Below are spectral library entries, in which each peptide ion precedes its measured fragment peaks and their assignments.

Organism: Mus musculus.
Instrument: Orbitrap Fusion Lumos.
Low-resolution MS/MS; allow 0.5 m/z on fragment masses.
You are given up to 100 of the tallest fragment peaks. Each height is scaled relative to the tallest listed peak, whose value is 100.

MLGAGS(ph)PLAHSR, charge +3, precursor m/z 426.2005
129.12[77]
130.07[53]
136.03[30]
139.09[21]
143.06[19]
147.10[46]
155.08[22]
157.07[29]
158.05[20]
159.05[20]
166.10[19]
167.00[37]
169.06[31]
171.01[28]
172.10[67]
173.04[32]
175.08[68] [y1]
183.09[35]
185.15[63]
187.06[21]
195.12[27]
196.06[31]
197.13[19]
198.06[26]
199.08[23]
200.10[29]
201.13[29]
209.13[20]
213.17[21]
217.14[100] [a2]
218.16[31]
219.11[23]
224.13[24]
225.16[22]
226.08[31]
227.10[27]
233.13[48]
238.09[20]
239.10[45]
241.07[21]
244.12[23] [y2-H2O]
245.07[19]
252.16[21]
253.12[26]
254.06[18]
255.14[21]
256.09[20]
262.19[52] [y2]
263.32[24]
268.10[21]
272.14[26]
279.22[18]
280.23[36]
282.18[22]
284.13[19] [b3-H2O]
294.29[21]
298.01[31]
302.36[18]
307.98[19]
309.20[36]
313.15[20]
321.10[21]
326.33[27]
330.30[19]
333.16[34]
338.18[30]
339.38[22]
340.52[40]
341.34[27]
343.21[22]
344.18[22]
346.32[29]
351.20[25]
355.07[32]
360.01[23]
371.95[18]
373.25[30] [b4]
375.44[42]
380.25[24]
381.25[26] [y3-H2O]
382.22[20]
390.16[25]
391.15[24]
398.19[18]
399.23[52] [y3]
400.23[23]
403.92[83]
408.13[27]
409.21[43]
418.88[20]
467.58[18]
470.21[78] [y4]
471.34[22] [y4+i]
544.31[32]
583.36[40] [y5]
641.42[25]
680.48[31] [y6]
681.42[24]
751.42[20]
806.47[18] [y8-H3PO4]
Estimated confidence: 0.99